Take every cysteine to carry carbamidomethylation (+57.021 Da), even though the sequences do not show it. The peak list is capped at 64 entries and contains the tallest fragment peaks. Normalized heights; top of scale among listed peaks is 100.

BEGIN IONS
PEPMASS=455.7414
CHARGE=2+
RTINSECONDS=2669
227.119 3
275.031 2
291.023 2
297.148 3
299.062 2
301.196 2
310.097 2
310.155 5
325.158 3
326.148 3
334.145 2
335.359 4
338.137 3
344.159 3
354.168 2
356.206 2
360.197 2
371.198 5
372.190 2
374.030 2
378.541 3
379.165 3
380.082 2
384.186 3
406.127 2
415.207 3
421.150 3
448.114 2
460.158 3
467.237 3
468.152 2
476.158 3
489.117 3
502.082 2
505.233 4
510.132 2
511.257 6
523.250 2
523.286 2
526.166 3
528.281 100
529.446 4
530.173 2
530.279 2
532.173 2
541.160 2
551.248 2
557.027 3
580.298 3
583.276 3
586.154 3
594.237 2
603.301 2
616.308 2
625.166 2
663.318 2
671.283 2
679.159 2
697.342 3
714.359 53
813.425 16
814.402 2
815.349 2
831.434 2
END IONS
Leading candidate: PVWPAQGR
Match confidence: 90%
Mods: none; Monoisotopic mass: 909.4821 Da; Error: -15.2 ppm; Matched intensity: 55%; Cleavages seen: 4 of 7; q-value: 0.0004; Cleavage: one end was not made by the enzyme
Interpreted peaks: y_3 = 360.197, y_5-NH3 = 511.257, y_5 = 528.281, y_6-NH3 = 697.342, y_6 = 714.359, y_7 = 813.425

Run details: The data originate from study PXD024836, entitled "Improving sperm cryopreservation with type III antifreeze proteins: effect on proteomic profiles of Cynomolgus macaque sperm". Washed sperm were sonicated in lysis buffer, and protein was quantified by BCA and digested with trypsin. Peptides were separated on a 25 cm C18 column with a nanoElute UHPLC and analysed label-free on a timsTOF Pro in PASEF mode. Proteolytic enzyme: trypsin. Tandem mass spectra were obtained on timsTOF Pro.